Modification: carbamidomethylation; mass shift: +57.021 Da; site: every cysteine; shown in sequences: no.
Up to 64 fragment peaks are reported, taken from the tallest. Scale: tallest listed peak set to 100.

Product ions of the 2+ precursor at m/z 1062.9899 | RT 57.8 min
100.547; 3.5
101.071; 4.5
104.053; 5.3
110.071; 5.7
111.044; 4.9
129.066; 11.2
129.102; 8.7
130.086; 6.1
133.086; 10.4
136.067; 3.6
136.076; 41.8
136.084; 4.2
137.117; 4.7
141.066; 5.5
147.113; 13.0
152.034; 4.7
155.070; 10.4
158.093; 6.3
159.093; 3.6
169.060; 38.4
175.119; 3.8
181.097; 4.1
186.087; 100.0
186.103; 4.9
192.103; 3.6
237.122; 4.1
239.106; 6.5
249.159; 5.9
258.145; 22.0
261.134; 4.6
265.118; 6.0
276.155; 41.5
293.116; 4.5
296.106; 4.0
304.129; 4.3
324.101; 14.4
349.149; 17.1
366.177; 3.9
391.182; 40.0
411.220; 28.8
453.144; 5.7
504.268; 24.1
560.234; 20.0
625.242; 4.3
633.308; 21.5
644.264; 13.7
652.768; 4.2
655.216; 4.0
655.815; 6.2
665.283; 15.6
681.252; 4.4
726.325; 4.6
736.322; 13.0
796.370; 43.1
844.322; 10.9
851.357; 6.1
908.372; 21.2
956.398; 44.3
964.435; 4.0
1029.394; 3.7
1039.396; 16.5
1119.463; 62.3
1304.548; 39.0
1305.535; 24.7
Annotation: 101.071 imm(Q), 129.102 y1-H2O, 130.086 y1-NH3, 136.076 imm(Y), 147.113 y1, 158.093 GQ-CO internal, 169.060 b2-H2O, 186.087 GQ internal, 258.145 y2-H2O, 276.155 y2, 296.106 YC-CO internal, 324.101 YC internal, 349.149 GQY internal, 366.177 FAF internal, 391.182 y3, 453.144 CYE internal, 504.268 y4, 560.234 y8^2, 633.308 y5, 644.264 y10-NH3^2, 796.370 y6, 956.398 y7, 1119.463 y8, 1304.548 y10
Peptide call: [Acetyl]-GSLFAFRGQYCYELDEK (prob. 99%)
Modifications: acetylation on the N-terminus; Elemental formula: C96H137N23O30S; Error: +1.4 ppm; Intensity explained: 68%; Measured neutral mass: 2123.965 Da; Residues whose order the peaks leave open: G1-R7, G8-Q9

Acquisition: Source organism: Homo sapiens. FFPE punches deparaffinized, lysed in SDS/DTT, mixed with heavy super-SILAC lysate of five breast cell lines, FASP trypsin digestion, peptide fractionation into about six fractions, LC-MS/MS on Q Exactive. Fragmentation | HCD.